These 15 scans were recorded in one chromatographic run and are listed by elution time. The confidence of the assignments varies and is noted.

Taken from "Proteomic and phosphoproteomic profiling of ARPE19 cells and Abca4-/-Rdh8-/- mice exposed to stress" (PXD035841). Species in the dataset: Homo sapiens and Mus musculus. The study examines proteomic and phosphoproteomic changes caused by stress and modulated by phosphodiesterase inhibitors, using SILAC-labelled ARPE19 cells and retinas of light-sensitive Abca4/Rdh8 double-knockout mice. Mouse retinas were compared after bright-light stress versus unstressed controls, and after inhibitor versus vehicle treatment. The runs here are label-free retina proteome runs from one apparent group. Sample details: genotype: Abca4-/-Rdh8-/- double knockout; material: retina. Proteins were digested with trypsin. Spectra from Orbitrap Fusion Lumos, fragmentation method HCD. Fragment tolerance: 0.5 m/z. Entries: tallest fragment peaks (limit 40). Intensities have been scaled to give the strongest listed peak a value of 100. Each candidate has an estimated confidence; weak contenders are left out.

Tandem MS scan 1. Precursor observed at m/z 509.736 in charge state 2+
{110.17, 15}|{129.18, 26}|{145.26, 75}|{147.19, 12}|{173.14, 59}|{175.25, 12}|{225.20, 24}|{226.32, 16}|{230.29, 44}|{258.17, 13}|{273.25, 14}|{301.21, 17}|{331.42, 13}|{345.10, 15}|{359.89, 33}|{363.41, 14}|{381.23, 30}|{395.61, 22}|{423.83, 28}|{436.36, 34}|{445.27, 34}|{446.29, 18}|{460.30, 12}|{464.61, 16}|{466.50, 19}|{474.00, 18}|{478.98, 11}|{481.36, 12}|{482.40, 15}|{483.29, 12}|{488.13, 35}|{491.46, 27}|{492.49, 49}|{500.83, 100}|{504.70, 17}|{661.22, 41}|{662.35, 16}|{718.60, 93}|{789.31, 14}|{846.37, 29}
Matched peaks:
ion	m/z
y1	147.19
y3	436.36
y5	661.22
y5^2	331.42
y6	718.60
y6^2	359.89
y7	789.31
y8	846.37
y8^2	423.83
b2	173.14
b3	230.29
b4	301.21
y1-H2O	129.18
y2-H2O	258.17
a2	145.26
a4	273.25
precursor-H2O^2	500.83
y5 M+1	662.35
Candidates:
- TAGAGPQC(+57.02)EK - 99%
PTMs: carbamidomethylation on C8
Monoisotopic mass: 1017.4549 Da
Bond coverage: 6 of 9
Protein match: Histone PARylation factor 1 (Hpf1, Q8CFE2)
Measured neutral mass: 1017.457 Da
Residues whose order the peaks leave open: T1-A2, P6-Q7, C8-E9

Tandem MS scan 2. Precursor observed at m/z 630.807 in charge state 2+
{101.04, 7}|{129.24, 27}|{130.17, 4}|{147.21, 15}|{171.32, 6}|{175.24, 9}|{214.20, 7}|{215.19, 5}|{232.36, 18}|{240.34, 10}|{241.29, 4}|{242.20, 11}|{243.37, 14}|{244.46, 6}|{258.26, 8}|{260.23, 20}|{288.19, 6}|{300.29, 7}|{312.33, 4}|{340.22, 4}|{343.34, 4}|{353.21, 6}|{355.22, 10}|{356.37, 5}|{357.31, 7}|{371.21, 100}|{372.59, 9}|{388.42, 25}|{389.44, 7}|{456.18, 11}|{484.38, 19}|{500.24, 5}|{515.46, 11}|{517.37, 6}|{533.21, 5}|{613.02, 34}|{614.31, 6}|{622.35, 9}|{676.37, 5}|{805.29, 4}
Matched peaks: no assignments
Candidates: unknown
Measured neutral mass: 1259.599 Da

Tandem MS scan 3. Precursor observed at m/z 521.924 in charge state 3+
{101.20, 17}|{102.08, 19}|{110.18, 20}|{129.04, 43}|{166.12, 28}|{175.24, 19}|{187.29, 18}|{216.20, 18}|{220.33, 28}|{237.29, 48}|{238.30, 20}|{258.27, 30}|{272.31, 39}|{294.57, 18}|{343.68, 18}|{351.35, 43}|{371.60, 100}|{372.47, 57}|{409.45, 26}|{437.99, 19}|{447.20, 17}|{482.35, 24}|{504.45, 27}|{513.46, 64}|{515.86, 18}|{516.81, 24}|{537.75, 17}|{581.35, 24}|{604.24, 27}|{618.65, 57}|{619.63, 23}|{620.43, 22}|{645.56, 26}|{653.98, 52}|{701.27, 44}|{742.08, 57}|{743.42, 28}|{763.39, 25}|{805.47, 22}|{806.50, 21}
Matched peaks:
ion	m/z
y1	175.24
y2	272.31
y3	409.45
y7	763.39
y8^2	447.20
y9^2	482.35
y12^2	618.65
y13^2	653.98
b2	129.04
b3	258.27
y4-H2O	504.45
y8-H2O^2	437.99
a2	101.20
imm(H)	110.18
Candidates:
- GAEAGSQAEGSPLHPR - 99%
PTMs: none
Monoisotopic mass: 1562.7437 Da
Bond coverage: 9 of 15
Protein match: Zinc finger protein castor homolog 1 (Casz1, Q9CWL2)
Measured neutral mass: 1562.750 Da
Residues whose order the peaks leave open: G1-A2, G5-Q7, G10-L13

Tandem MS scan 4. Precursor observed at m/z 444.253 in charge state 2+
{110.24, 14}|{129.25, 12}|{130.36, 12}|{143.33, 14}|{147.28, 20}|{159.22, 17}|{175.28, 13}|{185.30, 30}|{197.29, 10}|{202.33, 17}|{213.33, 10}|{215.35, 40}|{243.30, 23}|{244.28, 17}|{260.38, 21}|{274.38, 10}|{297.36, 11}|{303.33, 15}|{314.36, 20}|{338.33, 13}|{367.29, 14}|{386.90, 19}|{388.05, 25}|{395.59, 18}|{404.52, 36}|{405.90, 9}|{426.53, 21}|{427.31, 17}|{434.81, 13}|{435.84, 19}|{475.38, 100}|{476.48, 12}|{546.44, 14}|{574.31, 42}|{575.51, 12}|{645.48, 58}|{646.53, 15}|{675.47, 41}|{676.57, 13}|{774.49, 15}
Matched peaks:
ion	m/z
y1	175.28
y3	303.33
y4	404.52
y5	475.38
y6	574.31
y7	645.48
b2	243.30
b3	314.36
a2	215.35
y5 M+1	476.48
y6 M+1	575.51
y7 M+1	646.53
Candidates:
- ELAVATGAR - 99%
PTMs: none
Monoisotopic mass: 886.4872 Da
Bond coverage: 6 of 8
Protein match: Regulator of G-protein signaling 9-binding protein (Rgs9bp, Q148R9)
Measured neutral mass: 886.491 Da
Residues whose order the peaks leave open: E1-L2, G7-A8

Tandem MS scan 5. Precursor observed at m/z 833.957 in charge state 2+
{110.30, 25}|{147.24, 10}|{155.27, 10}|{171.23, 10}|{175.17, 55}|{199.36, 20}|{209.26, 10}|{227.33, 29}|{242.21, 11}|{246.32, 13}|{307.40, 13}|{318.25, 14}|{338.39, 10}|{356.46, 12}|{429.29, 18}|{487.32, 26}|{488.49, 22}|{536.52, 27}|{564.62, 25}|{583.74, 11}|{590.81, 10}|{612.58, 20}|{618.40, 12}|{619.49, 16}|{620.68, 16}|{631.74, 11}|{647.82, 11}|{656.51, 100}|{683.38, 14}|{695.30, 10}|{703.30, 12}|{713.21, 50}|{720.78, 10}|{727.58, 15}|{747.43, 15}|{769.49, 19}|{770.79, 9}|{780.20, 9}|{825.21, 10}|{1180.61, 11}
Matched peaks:
ion	m/z
y1	175.17
y4	487.32
y6	713.21
y11^2	656.51
b2	227.33
b3	356.46
b5	564.62
b6	727.58
b10	1180.61
b2-H2O	209.26
b3-H2O	338.39
a2	199.36
a5	536.52
precursor-H2O^2	825.21
imm(H)	110.30
Candidates:
- LLEAHYARPEIAQR - 99%
PTMs: none
Monoisotopic mass: 1665.8951 Da
Bond coverage: 7 of 13
Protein match: Retinol-binding protein 3 (Rbp3, P49194)
Measured neutral mass: 1665.899 Da
Residues whose order the peaks leave open: A4-H5, A7-R8, P9-E10, I11-Q13

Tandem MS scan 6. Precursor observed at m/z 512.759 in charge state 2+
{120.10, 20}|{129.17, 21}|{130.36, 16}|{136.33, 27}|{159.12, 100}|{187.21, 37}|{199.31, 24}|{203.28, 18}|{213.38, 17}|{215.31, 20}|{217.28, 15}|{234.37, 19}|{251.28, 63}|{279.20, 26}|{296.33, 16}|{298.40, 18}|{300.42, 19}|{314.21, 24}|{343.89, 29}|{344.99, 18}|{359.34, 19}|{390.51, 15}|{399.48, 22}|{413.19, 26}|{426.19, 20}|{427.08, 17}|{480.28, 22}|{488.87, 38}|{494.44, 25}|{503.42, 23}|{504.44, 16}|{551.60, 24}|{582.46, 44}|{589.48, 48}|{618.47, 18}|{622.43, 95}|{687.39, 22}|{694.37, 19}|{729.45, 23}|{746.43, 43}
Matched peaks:
ion	m/z
y2	234.37
y5	503.42
y6	618.47
y7	746.43
b2	279.20
y1-H2O	129.17
y2-NH3	217.28
y7-NH3	729.45
a2	251.28
imm(F)	120.10
Candidates:
- MFQDIGVSK - 90%
PTMs: none
Monoisotopic mass: 1023.5059 Da
Bond coverage: 4 of 8
Measured neutral mass: 1023.503 Da
Residues whose order the peaks leave open: M1-F2, I5-V7, S8-K9

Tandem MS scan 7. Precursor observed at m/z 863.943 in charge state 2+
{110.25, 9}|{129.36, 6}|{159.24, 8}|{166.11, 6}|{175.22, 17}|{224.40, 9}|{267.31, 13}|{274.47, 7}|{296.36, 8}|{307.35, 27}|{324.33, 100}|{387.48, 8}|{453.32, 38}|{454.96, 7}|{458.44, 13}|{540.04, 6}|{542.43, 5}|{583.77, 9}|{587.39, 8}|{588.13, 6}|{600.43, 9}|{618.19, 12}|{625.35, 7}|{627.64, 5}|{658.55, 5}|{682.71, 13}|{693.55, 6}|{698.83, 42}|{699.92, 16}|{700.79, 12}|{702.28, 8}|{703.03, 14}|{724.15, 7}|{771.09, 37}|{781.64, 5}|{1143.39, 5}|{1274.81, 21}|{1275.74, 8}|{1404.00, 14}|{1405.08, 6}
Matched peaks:
ion	m/z
y1	175.22
y2	274.47
y3	387.48
y4	458.44
y5	587.39
y11	1274.81
y12	1404.00
y13^2	771.09
b2	324.33
b3	453.32
y6-H2O	682.71
y12-H2O^2	693.55
a2	296.36
imm(H)	110.25
y11 M+1	1275.74
y12 M+1	1405.08
Candidates:
- WHESTKEELEALVR - 99%
PTMs: none
Monoisotopic mass: 1725.8686 Da
Bond coverage: 8 of 13
Protein match: Dihydropyrimidinase-related protein 4 (Dpysl4, O35098)
Measured neutral mass: 1725.871 Da
Residues whose order the peaks leave open: S4-L9

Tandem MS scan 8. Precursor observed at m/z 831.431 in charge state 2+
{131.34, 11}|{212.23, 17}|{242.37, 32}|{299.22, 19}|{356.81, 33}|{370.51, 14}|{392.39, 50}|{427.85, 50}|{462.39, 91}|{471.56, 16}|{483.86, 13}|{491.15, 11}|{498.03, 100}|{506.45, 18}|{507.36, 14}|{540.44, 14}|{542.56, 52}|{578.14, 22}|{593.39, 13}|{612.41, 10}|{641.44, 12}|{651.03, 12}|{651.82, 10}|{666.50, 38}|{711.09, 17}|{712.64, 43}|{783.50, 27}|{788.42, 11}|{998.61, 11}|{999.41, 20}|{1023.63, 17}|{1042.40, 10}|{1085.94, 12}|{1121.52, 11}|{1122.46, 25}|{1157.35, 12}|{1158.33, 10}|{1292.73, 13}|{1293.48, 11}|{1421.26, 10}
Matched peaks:
ion	m/z
y4	506.45
y5	593.39
y9	1023.63
y10	1122.46
y12	1292.73
y13^2	711.09
b2	242.37
b3	370.51
b5	540.44
Candidates:
- LQQGLVSSQQSLMSR - 90%
PTMs: none
Monoisotopic mass: 1660.8567 Da
Bond coverage: 6 of 14
Protein match: Histone-lysine N-methyltransferase KMT5C (Kmt5c, Q6Q783)
Measured neutral mass: 1660.847 Da
Residues whose order the peaks leave open: L1-Q2, G4-L5, S7-Q10, L12-R15

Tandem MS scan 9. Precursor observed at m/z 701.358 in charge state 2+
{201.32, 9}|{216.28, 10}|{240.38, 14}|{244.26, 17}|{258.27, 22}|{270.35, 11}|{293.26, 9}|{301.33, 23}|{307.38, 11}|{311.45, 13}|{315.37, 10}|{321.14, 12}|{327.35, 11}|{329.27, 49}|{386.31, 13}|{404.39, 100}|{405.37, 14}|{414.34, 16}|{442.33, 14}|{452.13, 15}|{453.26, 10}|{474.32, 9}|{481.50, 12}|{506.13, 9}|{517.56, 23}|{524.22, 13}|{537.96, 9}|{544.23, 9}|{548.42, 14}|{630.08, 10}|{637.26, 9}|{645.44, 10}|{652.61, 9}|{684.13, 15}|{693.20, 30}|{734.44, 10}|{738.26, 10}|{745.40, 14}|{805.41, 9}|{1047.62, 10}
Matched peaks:
ion	m/z
y2	307.38
y3	404.39
y4	517.56
y6	745.40
b3	244.26
b6	544.23
y3-H2O	386.31
b4-H2O	327.35
a3	216.28
y3 M+1	405.37
Candidates:
- ADGTAQIEVIPC(+57.02)K - 98%
PTMs: carbamidomethylation on C12
Monoisotopic mass: 1400.6970 Da
Bond coverage: 6 of 12
Protein match: Nuclear receptor ROR-beta (Rorb, Q8R1B8)
Measured neutral mass: 1400.701 Da
Residues whose order the peaks leave open: A1-G3, T4-Q6, E8-V9, C12-K13

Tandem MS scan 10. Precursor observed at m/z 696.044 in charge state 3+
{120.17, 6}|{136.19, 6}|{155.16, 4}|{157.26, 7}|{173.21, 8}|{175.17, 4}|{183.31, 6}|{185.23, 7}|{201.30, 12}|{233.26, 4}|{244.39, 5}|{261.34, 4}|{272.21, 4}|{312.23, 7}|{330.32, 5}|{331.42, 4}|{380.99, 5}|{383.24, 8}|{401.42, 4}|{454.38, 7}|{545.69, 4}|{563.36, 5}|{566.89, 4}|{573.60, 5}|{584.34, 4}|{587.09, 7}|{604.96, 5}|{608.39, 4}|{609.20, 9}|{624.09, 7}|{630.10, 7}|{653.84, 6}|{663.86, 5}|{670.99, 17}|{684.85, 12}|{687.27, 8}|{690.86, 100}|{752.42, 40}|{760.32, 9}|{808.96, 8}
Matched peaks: no assignments
Candidates: not identified
Measured neutral mass: 2085.110 Da

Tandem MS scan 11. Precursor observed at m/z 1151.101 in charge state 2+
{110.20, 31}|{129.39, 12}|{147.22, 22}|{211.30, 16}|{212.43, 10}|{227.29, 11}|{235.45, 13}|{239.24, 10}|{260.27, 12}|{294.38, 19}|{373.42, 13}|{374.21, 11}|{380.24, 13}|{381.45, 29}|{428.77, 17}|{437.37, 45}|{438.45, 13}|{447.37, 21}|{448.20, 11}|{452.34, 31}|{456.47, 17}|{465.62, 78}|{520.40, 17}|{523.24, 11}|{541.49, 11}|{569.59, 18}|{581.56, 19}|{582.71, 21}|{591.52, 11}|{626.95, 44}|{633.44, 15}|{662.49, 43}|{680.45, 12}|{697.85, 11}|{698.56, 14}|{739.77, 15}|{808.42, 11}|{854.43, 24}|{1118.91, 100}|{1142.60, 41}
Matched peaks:
ion	m/z
y1	147.22
y2	294.38
y3	381.45
y4	452.34
y5	581.56
y6	680.45
y8	808.42
b7	739.77
b8	854.43
b11^2	591.52
b12^2	626.95
a1 or y1-H2O	129.39
b13^2 or y6-H2O	662.49
precursor-H2O^2	1142.60
Candidates:
- RLAPITSDPTEAAAVGAVEASFK - 90%
PTMs: none
Monoisotopic mass: 2300.2012 Da
Bond coverage: 11 of 22
Protein match: Pyruvate kinase PKM (Pkm, P52480)
Measured neutral mass: 2300.187 Da
Residues whose order the peaks leave open: R1-S7, P9-E11, A13-V15, G16-A17

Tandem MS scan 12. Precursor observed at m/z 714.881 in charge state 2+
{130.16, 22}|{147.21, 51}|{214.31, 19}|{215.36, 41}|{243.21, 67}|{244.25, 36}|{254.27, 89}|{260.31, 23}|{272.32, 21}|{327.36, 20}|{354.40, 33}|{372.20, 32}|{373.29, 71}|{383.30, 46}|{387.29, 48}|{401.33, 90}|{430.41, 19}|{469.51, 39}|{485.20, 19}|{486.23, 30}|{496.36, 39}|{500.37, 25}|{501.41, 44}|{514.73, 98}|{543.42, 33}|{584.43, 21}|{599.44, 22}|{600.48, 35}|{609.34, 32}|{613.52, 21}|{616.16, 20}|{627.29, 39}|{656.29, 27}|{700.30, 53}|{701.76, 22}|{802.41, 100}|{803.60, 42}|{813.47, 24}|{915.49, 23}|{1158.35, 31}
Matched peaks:
ion	m/z
y3	387.29
y4	500.37
y5	613.52
y6	700.30
y7	813.47
b3	372.20
b5	616.16
y2-H2O	272.32
y10-H2O^2	584.43
b4-H2O	485.20
b4-NH3	486.23
b5-NH3	599.44
Candidates:
- ENQMLLSLLPDR - 99%
PTMs: none
Monoisotopic mass: 1427.7442 Da
Bond coverage: 6 of 11
Measured neutral mass: 1427.747 Da
Residues whose order the peaks leave open: E1-Q3, M4-L5, P10-R12

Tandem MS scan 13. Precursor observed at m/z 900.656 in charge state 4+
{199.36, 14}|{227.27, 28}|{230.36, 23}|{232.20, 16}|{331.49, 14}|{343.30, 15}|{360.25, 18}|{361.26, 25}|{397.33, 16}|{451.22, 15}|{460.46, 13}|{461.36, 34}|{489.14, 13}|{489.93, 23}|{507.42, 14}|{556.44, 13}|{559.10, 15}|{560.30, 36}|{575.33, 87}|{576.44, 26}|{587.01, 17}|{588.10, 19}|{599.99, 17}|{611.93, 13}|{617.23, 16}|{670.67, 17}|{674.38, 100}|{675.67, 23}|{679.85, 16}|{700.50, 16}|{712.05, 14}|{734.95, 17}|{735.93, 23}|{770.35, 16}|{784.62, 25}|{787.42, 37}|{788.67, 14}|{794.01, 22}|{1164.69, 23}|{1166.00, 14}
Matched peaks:
ion	m/z
y2	232.20
y3	360.25
y4	461.36
y5	575.33
y6	674.38
y7	787.42
y10	1164.69
b3	361.26
b4	489.14
b5	560.30
b6	617.23
b10^2	507.42
y3-NH3 or b3-H2O	343.30
y5 M+1	576.44
Candidates:
- C(+57.02)SLQAGPGQNPESQGGPAPEMDNLMDMLVNTQGR - 90%
PTMs: carbamidomethylation on C1
Monoisotopic mass: 3598.5909 Da
Bond coverage: 12 of 33
Protein match: Purkinje cell protein 2 (Pcp2, P12660)
Measured neutral mass: 3598.595 Da
Residues whose order the peaks leave open: C1-L3, P7-N10, P11-L24, M25-M27, G33-R34

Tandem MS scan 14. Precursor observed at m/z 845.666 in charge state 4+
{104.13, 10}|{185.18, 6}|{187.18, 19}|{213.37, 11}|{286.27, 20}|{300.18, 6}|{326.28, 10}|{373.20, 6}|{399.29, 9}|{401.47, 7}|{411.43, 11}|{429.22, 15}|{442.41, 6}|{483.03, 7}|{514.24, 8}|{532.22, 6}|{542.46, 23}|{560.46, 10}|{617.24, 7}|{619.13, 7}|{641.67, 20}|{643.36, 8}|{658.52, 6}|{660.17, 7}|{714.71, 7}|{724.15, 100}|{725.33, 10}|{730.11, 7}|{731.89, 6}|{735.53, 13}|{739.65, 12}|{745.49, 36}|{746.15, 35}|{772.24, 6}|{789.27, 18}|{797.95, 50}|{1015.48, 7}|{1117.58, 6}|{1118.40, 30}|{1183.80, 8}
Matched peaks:
ion	m/z
y4	442.41
y7	735.53
y12^2	619.13
y14^2	724.15
y15^3	532.22
y21^2	1117.58
y21^3	745.49
b2	187.18
b3	286.27
b4	399.29
b6	643.36
b9	1015.48
y22^3 or y15-NH3^2	789.27
imm(M)	104.13
Candidates:
- DAVLEDC(+57.02)LVMPDSEIVFPLDMGVVGHVAHSK - 90%
PTMs: carbamidomethylation on C7
Monoisotopic mass: 3378.6298 Da
Bond coverage: 11 of 30
Protein match: Rod cGMP-specific 3',5'-cyclic phosphodiesterase subunit alpha (Pde6a, P27664)
Measured neutral mass: 3378.635 Da
Residues whose order the peaks leave open: D1-A2, E5-D6, C7-V9, P11-V16, P18-L19, D20-V24, G25-V27, A28-K31

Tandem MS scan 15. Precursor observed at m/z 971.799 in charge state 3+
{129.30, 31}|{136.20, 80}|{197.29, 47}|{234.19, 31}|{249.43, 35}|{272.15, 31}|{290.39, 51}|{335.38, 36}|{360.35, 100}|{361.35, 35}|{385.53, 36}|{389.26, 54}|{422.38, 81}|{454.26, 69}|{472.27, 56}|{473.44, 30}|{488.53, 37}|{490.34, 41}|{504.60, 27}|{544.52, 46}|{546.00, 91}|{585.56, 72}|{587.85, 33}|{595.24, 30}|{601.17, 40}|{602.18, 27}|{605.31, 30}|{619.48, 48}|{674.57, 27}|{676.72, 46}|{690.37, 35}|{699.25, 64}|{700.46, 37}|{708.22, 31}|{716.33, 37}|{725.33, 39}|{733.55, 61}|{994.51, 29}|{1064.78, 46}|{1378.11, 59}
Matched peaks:
ion	m/z
y2	234.19
y3	335.38
y4	422.38
y5	585.56
y6	699.25
y9	1064.78
y12	1378.11
y13^2	725.33
b2	290.39
b3	389.26
b4	490.34
b13^2	733.55
y1-H2O	129.30
imm(Y)	136.20
Candidates:
- EC(+57.02)VTFAADVPVYIAGQQAFFNYSTSK - 90%
PTMs: carbamidomethylation on C2
Monoisotopic mass: 2912.3691 Da
Bond coverage: 11 of 25
Protein match: Heterogeneous nuclear ribonucleoprotein L-like (Hnrnpll, Q921F4)
Measured neutral mass: 2912.375 Da
Residues whose order the peaks leave open: E1-C2, F5-I13, G15-Q17, A18-F20, S25-K26